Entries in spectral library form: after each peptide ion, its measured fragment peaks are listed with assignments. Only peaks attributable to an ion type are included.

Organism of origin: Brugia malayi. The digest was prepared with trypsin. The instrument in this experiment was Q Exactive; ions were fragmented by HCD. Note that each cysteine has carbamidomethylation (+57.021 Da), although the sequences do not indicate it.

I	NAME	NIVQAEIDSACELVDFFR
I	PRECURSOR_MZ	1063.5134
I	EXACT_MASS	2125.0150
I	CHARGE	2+
#ProductMz|RelativeIntensity|assignment
101.071|37|immonium Q
102.055|39|immonium E
120.081|172|immonium F
133.043|42|immonium C(cam)
158.092|47|y(1)-NH3
172.108|30|int. QA-CO
175.119|193|y(1)
183.076|50|int. AE-H2O
200.103|71|int. QA
200.139|1000|a(2)
201.086|48|int. AE
211.107|72|b(2)-NH3
228.134|776|b(2)
290.080|76|int. CE
299.170|99|int. VQA
305.160|56|y(2)-NH3
309.191|38|b(3)-H2O
310.175|34|b(3)-NH3
311.134|39|int. QAE-H2O
322.186|94|y(2)
327.202|249|b(3)
329.145|89|int. QAE
403.164|34|int. CEL
428.212|59|int. VQAE
455.260|67|b(4)
469.254|280|y(3)
509.270|39|b(5)-NH3
526.297|102|b(5)
584.281|230|y(4)
638.313|29|b(6)-NH3
655.339|102|b(6)
683.349|94|y(5)
768.422|58|b(7)
796.433|76|y(6)
925.475|44|y(7)
1085.506|102|y(8)
1156.543|67|y(9)
1243.574|120|y(10)
1358.601|180|y(11)
1471.684|86|y(12)
1600.729|55|y(13)
1601.731|67|y(13) isotope
1671.764|59|y(14)
Posterior probability: 0.99

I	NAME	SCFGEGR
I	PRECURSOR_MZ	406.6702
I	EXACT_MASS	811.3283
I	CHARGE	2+
#ProductMz|RelativeIntensity|assignment
102.055|65|immonium E
112.086|91|immonium R-NH3
120.080|687|immonium F
133.042|91|immonium C(cam)
158.091|246|y(1)-NH3
159.075|53|int. GE-CO
175.118|177|y(1)
177.101|56|int. FG-CO
187.070|81|int. GE
205.096|110|int. FG
215.112|149|y(2)-NH3
220.073|119|a(2)
232.139|451|y(2)
244.091|30|int. GEG
248.068|259|b(2)
283.138|25|y(5)²⁺
334.137|20|int. FGE
361.180|53|y(3)
363.152|45|y(6)²⁺
401.175|52|y(4)-NH3
418.201|552|y(4)
548.241|49|y(5)-NH3
565.269|1000|y(5)
725.298|31|y(6)
Posterior probability: 0.99

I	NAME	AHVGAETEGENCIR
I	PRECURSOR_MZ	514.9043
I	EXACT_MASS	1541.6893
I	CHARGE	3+
#ProductMz|RelativeIntensity|assignment
102.055|986|immonium E
110.071|416|immonium H
158.092|136|y(1)-NH3
175.118|863|y(1)
181.107|72|a(2)
187.070|172|int. EG
209.102|1000|b(2)
237.134|99|int. HV
275.080|93|int. NC
283.142|350|b(6)²⁺
308.171|145|b(3)
436.228|350|b(5)
448.231|117|y(3)
562.275|767|y(4)
565.270|438|b(6)
648.309|251|b(7)-H2O
666.317|121|b(7)
748.338|892|y(6)
859.370|113|y(7)-H2O
877.378|116|y(7)
Posterior probability: 0.99

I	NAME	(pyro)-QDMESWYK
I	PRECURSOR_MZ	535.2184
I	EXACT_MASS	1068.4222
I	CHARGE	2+
#ProductMz|RelativeIntensity|assignment
102.055|199|immonium E
104.053|1000|immonium M
129.102|433|y(1)-H2O
130.086|535|y(1)-NH3
136.075|622|immonium Y
147.112|604|y(1)
159.091|772|immonium W
199.071|126|a(2)
209.054|59|b(2)-H2O
246.123|228|int. SW-CO
261.089|241|int. ME
274.117|280|int. SW
292.167|93|y(2)-H2O
293.148|38|y(2)-NH3
310.175|812|y(2)
330.110|37|a(3)
340.095|44|b(3)-H2O
358.106|312|b(3)
413.181|48|y(6)-H2O²⁺
422.186|150|y(6)²⁺
487.147|42|b(4)
496.254|143|y(3)
574.181|38|b(5)
583.286|752|y(4)
694.317|214|y(5)-H2O
712.328|327|y(5)
843.364|68|y(6)
Posterior probability: 0.99

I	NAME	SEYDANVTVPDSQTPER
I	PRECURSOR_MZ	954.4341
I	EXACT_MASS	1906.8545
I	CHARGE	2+
#ProductMz|RelativeIntensity|assignment
136.075|426|immonium Y
159.076|45|int. DA-CO
175.118|161|y(1)
185.091|38|int. PD-CO
186.086|55|int. AN
186.123|40|int. NV-CO
187.071|59|int. DA
189.086|185|a(2)
199.071|49|b(2)-H2O
199.107|63|int. TP
213.086|99|int. PD
214.118|45|int. NV
216.097|44|int. SQ
217.081|251|b(2)
227.102|77|int. PE
251.102|48|int. YD-CO
279.096|175|int. YD
282.107|48|int. PDS-H2O
299.134|39|int. SQT-H2O
300.117|53|int. PDS
301.112|42|int. DAN
317.144|37|int. SQT
350.133|39|int. YDA
362.133|34|b(3)-H2O
384.186|123|y(3)-NH3
400.181|51|int. DANV
401.213|145|y(3)
428.175|39|int. PDSQ
464.174|47|int. YDAN
477.160|48|b(4)-H2O
495.169|42|b(4)
502.260|50|y(4)
566.206|50|b(5)
663.223|38|b(6)-NH3
717.349|274|y(6)
762.289|47|b(7)-NH3
779.317|146|b(7)
912.402|41|y(8)-NH3
929.428|1000|y(8)
961.421|112|b(9)-H2O
979.428|51|b(9)
1028.495|125|y(9)
1129.544|352|y(10)
1228.611|65|y(11)
1342.646|44|y(12)
Posterior probability: 0.99

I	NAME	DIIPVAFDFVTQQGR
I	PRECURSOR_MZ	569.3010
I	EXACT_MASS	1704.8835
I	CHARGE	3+
#ProductMz|RelativeIntensity|assignment
101.071|78|immonium Q
120.080|1000|immonium F
158.092|113|y(1)-NH3
175.118|117|y(1)
201.122|823|a(2)
229.117|339|b(2)
232.139|73|y(2)
268.164|179|int. PVA
360.197|51|y(3)
488.256|97|y(4)
530.258|99|int. PVAFD
589.302|264|y(5)
688.369|60|y(6)
835.435|65|y(7)
950.467|49|y(8)
1168.566|69|y(10)
Posterior probability: 0.99